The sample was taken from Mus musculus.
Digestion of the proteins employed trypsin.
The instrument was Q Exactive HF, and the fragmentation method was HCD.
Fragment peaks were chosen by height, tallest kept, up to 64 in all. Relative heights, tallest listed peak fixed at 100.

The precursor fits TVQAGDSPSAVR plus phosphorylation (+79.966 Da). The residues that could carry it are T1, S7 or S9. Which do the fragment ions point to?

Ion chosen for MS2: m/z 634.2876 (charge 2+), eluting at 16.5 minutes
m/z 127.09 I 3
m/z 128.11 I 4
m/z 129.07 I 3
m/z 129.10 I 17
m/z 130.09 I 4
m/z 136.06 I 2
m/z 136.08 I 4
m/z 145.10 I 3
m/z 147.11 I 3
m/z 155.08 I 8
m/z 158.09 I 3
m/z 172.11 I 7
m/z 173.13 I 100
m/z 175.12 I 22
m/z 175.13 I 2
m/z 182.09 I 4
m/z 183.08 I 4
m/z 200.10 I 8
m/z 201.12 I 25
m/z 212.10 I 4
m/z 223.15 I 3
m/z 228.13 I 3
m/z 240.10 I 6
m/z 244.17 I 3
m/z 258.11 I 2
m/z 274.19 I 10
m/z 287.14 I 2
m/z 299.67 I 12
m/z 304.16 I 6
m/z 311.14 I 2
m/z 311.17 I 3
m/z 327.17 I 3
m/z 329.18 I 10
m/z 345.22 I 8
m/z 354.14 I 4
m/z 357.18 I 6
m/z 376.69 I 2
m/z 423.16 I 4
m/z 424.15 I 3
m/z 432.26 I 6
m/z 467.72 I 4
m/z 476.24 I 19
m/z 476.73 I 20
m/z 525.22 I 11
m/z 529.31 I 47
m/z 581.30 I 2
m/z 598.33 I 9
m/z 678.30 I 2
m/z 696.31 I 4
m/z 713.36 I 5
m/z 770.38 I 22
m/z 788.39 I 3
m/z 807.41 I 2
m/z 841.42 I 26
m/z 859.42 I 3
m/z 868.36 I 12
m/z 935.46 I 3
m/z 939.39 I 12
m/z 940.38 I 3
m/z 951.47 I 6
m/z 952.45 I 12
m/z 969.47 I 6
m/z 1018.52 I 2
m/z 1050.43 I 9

So it is S7: TVQAGDS(ph)PSAVR. The evidence from y4 at 432.26 and y5 at 529.31 fits S7 and not S9. The site that agrees with b2 at 201.12, y8 at 868.36 and y9 at 939.39 is S7 and not T1.

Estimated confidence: almost certain
Marked peaks:
175.12	y1
274.19	y2
345.22	y3
432.26	y4
529.31	y5
696.31	y6
868.36	y8
939.39	y9
201.12	b2
329.18	b3
158.09	y1-NH3
598.33	y6-H3PO4
678.30	y6-H2O
299.67	y6-H3PO4^2
713.36	y7-H3PO4
357.18	y7-H3PO4^2
770.38	y8-H3PO4
841.42	y9-H3PO4
969.47	y10-H3PO4
1050.43	y10-NH3
525.22	y10-H2O^2
311.17	b3-H2O
173.13	a2
129.07	int AG
172.11	int QA-CO
200.10	int QA
228.13	int VQ